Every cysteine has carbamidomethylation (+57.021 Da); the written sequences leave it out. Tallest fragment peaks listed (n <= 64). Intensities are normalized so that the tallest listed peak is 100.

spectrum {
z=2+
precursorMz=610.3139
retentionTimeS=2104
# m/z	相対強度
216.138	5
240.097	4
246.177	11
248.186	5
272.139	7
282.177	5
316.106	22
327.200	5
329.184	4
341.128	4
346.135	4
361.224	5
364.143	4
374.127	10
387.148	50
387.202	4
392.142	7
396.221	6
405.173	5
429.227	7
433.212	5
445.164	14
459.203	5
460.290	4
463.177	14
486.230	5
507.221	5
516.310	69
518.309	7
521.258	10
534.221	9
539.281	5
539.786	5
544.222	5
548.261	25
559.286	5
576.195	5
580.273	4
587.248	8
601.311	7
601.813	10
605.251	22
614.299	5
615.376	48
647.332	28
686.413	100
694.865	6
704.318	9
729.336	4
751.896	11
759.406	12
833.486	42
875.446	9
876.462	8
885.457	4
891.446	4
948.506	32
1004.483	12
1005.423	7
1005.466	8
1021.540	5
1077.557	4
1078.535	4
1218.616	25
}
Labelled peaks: y2 +VK at 246.18, y5 +GNV at 516.31, y6 +V at 615.38, y7 +A at 686.41, y8 +F at 833.49, y9 +D at 948.51, y10 +E at 1077.56, y10(2+) at 539.28, b4 at 387.15, b6 +FA at 605.25, b7 +V at 704.32, parent-H2O(2+) at 601.31, internal EDF at 392.14, internal AEDF at 463.18, y10(2+) iso1 at 539.79, parent-H2O(2+) iso1 at 601.81
Sequence: AAEDFAVGNVVK
Probability correct: 0.99
Modified residues: none; Elemental formula: C54H86N14O18; Explained intensity: 54%; Bonds covered: 7 of 11; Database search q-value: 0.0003; Order taken from the database: G8-V10, V11-K12

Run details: The digesting enzyme was trypsin.